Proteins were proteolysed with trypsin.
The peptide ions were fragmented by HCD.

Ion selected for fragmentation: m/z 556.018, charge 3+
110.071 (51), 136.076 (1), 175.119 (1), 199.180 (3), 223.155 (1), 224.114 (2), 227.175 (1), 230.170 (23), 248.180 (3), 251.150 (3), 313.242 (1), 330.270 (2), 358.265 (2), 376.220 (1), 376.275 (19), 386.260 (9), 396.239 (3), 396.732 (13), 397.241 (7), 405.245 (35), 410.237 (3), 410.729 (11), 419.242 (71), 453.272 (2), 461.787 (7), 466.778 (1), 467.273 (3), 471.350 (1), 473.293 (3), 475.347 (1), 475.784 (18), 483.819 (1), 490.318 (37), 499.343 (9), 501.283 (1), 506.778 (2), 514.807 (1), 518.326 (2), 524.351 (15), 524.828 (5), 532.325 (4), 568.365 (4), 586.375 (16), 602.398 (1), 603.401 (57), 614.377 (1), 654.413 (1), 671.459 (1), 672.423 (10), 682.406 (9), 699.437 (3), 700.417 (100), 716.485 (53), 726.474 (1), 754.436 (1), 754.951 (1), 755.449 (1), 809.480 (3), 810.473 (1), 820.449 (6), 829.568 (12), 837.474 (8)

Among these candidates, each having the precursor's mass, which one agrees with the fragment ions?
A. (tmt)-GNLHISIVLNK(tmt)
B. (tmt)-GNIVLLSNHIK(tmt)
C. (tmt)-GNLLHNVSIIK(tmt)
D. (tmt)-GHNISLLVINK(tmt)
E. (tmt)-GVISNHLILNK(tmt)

Result: E, (tmt)-GVISNHLILNK(tmt). b and y ions matched in the spectrum: 4 for A, 2 for B, 1 for C, 4 for D and 14 for E.

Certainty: 99%
Assignments: 110.07 -> imm(H) | 199.18 -> internal-LI-28 | 223.16 -> internal-HL-28 | 227.18 -> internal-LI | 230.17 -> cleaved tag | 251.15 -> internal-HL | 358.27 -> a2 | 376.28 -> y1 | 386.26 -> b2 | 410.24 -> b6-18^2 | 410.73 -> b6-17^2 | 419.24 -> b6^2 | 466.78 -> b7-18^2 | 467.27 -> b7-17^2 | 471.35 -> a3 | 473.29 -> y2-17 | 475.78 -> b7^2 | 483.82 -> y6^2 | 490.32 -> y2 | 499.34 -> b3 | 532.33 -> b8^2 | 568.37 -> b4-18 | 586.38 -> b4 | 603.40 -> y3 | 672.42 -> a5 | 682.41 -> b5-18 | 700.42 -> b5 | 716.49 -> y4 | 809.48 -> a6 | 820.45 -> b6-17 | 829.57 -> y5 | 837.47 -> b6